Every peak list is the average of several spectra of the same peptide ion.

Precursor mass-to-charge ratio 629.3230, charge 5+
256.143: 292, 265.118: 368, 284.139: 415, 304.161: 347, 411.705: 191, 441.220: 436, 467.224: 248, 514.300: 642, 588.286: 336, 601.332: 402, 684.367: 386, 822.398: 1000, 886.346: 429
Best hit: ASLKDDFLLHINVSPWQLNEPHFHER (toss-up)
Identified fragments: 304.161 [y2], 441.220 [y3], 588.286 [y4], 822.398 [y6], 411.705 [y6 2+], 684.367 [b12 2+], 467.224 [y7-H2O 2+], 256.143 [internal-PW-CO], 284.139 [internal-PW]

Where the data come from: The sample was taken from Escherichia coli. The method of fragmentation was HCD.